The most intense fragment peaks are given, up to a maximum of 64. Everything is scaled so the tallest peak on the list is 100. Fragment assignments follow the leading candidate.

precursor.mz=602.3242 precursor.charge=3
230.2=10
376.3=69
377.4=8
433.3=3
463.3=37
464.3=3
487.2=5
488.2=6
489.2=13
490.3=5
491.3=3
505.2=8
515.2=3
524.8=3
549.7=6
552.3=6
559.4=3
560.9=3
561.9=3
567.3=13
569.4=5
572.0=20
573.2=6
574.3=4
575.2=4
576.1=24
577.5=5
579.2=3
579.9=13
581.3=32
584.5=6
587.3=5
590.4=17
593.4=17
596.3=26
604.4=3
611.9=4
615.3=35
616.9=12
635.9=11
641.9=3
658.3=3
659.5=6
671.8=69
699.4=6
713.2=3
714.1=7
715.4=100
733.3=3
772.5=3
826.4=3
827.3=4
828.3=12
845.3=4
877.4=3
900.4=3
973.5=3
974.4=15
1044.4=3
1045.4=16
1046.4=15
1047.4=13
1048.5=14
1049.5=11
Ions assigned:
376.3	y1 +K[TMT6plex]
463.3	y2 +S
576.1	y3 +L
488.2	b2 +[TMT6plex]-EE
714.1	b4 +EP
900.4	b6 +SV
515.2	b7^2 +E
579.9	b8^2 +E
615.3	b9^2 +A
671.8	b10^2 +L
715.4	b11^2 +S
596.3	p-H2O^3
377.4	y1 13C
464.3	y2 13C
Rank 1: [TMT6plex]-EEEPSVEEALSK[TMT6plex]
ID confidence: confident
PTMs: a TMT 6/10/11-plex tag on the N-terminus and a TMT 6/10/11-plex tag on K12; Molecular formula: C72[13C]8H131N15[15N]2O29; Calculated monoisotopic mass: 1803.9508 Da; Share of listed intensity explained: 52%; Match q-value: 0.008; Taxon: Mus musculus; Neutral mass: 1803.951 Da; Residues whose order the peaks leave open: E1-E2, E3-P4, S5-V6

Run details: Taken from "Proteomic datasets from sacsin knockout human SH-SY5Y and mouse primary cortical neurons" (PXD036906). Organism: Mus musculus. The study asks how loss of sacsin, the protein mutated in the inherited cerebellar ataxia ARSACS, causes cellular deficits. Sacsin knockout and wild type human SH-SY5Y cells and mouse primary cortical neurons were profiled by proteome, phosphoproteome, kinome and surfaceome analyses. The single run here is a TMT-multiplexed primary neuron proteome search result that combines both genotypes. Proteolysis: trypsin. The fragmentation method was CID. MS2 resolution: low (0.5 m/z tolerance).